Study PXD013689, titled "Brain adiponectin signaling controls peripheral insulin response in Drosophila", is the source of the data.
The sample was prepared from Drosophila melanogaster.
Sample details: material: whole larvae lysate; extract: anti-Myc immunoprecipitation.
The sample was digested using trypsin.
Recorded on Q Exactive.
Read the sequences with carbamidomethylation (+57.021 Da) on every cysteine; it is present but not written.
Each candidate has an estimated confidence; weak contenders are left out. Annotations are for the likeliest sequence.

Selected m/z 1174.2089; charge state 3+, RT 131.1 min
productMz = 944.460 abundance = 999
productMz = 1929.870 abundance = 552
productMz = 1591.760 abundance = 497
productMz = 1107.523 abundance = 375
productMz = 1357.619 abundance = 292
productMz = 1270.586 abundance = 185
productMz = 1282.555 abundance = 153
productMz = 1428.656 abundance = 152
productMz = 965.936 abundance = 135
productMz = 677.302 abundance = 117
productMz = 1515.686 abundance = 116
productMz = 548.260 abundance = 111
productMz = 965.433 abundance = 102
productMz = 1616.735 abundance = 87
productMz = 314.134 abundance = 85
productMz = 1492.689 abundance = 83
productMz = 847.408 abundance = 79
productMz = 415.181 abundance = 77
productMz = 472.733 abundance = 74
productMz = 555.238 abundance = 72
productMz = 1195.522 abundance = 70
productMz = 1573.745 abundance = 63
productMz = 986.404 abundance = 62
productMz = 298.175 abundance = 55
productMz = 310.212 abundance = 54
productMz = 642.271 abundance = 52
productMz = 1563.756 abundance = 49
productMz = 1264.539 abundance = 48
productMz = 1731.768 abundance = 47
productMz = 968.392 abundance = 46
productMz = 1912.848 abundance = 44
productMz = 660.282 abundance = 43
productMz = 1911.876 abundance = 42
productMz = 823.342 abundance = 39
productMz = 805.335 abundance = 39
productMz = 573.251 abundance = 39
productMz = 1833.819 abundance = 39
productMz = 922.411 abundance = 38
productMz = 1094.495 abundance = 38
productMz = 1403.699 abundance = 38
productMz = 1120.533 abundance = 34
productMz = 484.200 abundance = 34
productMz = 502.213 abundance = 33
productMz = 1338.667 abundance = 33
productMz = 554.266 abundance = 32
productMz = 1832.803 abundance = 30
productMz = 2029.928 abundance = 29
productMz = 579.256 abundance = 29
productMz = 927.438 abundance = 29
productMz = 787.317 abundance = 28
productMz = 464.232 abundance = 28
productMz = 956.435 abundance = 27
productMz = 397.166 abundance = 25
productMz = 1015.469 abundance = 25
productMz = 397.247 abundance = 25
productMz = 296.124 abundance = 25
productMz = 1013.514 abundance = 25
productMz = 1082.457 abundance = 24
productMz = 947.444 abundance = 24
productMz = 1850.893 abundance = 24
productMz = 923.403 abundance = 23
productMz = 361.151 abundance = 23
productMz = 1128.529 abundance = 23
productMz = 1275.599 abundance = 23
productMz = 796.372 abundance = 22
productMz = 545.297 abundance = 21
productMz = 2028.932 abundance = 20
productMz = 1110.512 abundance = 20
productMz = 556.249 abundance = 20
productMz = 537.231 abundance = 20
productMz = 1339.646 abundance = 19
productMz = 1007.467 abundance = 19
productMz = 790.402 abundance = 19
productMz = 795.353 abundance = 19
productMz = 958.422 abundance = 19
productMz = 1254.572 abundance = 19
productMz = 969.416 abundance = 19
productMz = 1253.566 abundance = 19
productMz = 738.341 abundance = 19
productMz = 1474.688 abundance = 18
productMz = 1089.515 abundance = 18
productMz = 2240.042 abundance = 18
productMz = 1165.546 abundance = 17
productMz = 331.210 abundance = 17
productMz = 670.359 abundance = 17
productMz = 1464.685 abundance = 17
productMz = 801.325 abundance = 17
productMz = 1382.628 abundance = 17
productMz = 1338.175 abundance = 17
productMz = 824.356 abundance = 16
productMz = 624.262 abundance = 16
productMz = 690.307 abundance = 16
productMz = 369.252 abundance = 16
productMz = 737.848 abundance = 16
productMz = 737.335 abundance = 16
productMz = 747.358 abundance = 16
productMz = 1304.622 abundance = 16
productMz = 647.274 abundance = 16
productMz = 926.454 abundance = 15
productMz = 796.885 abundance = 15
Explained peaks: 331.210 = y3 +GVR, 548.260 = y5 +GC, 677.302 = y6 +E, 847.408 = y8 +GI, 944.460 = y9 +P, 472.733 = y9++, 1107.523 = y10 +Y, 554.266 = y10++, 1270.586 = y11 +Y, 1357.619 = y12 +S, 1428.656 = y13 +A, 1515.686 = y14 +S, 1616.735 = y15 +T, 1731.768 = y16 +D, 1832.803 = y17 +T, 1929.870 = y18 +P, 965.433 = y18++, 2028.932 = y19 +V, 464.232 = b4, 579.256 = b5 +N[+0.9840], 737.335 = b7 +GT, 922.411 = b9 +GQ, 1195.522 = b11 +CL, 1282.555 = b12 +S, 690.307 = b13++ +P, 1492.689 = b14 +L, 1591.760 = b15 +V, 660.282 = y6-NH3, 926.454 = y9-H2O, 927.438 = y9-NH3, 1089.515 = y10-H2O, 1253.566 = y11-NH3, 1912.848 = y18-NH3, 956.435 = y18-H2O++, 1264.539 = b12-H2O, 1474.688 = b14-H2O, 737.848 = b14-H2O++, 738.341 = b14-NH3++, 1573.745 = b15-H2O, 1563.756 = a15, 296.124 = int. PTD-H2O, 298.175 = int. LSP, 310.212 = int. PLV, 314.134 = int. PTD, 361.151 = int. CLS, 397.247 = int. SPLV, 415.181 = int. PTDT, 502.213 = int. PTDTS, 573.251 = int. PTDTSA, 965.936 = y18++ 13C, 1254.572 = y11-NH3 13C, 1833.819 = y17 13C, 2029.928 = y19 13C
Ranking:
1) GMKFN[+0.9840]GTGQCLSPLVPTDTSASYYPGIEGCGVR - almost certain
Modified residues: deamidation on N5; Elemental formula: C151H234N40O51S3; Monoisotopic mass: 3519.6109 Da; Intensity explained: 82%; Species: Drosophila melanogaster; Measured neutral mass: 3519.605 Da; Stretches of unproven order: G1-F4, G6-T7, G8-Q9, C10-L11, G26-I27, G29-C30, G31-R33